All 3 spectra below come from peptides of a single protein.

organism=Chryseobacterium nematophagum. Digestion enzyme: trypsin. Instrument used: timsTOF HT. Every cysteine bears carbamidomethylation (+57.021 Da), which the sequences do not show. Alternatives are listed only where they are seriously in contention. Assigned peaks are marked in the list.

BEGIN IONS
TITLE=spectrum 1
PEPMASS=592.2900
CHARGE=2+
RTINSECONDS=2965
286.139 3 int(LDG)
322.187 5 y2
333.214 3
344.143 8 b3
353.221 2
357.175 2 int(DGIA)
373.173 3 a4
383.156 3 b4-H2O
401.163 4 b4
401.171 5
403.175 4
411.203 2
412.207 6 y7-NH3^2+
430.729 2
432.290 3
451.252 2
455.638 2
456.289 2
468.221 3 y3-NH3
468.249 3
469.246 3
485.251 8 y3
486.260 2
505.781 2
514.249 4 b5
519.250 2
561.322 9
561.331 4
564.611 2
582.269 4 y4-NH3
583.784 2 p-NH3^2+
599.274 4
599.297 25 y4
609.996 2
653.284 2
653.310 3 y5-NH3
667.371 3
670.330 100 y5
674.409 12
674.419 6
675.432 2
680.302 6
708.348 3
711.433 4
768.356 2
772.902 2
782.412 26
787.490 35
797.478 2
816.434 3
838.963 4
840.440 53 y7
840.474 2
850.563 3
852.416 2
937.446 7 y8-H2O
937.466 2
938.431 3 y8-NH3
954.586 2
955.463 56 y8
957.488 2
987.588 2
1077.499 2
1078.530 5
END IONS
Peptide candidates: {"DLDGIANYFR": "confident"}

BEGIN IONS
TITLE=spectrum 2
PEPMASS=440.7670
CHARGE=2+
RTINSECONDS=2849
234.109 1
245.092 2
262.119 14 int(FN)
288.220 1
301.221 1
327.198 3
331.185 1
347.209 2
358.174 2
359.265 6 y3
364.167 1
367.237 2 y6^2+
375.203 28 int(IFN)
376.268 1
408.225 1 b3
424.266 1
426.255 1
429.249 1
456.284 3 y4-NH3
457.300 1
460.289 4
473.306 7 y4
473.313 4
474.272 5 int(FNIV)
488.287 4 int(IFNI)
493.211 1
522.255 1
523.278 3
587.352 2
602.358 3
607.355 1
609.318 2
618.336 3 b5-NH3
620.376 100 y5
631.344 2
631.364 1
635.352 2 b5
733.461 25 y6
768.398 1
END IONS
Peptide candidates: {"FIFNIVK": "confident"}

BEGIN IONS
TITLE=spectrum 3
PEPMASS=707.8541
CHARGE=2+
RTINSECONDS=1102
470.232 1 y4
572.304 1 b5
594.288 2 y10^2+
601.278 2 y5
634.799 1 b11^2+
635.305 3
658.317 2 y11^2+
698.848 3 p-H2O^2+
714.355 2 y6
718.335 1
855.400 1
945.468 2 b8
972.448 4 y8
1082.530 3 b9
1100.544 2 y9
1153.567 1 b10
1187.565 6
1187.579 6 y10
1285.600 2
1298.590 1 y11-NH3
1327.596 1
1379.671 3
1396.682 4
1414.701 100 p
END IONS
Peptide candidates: {"VQSKEELMHADK": "confident"}

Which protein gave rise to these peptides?
Ferritin (D1631_01025, A0A3M7LD18).

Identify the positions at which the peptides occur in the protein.
DLDGIANYFR (35-44), VQSKEELMHADK (45-56), FIFNIVK (100-106).

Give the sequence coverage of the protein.
The covered part amounts to 29 of 169 residues (17%).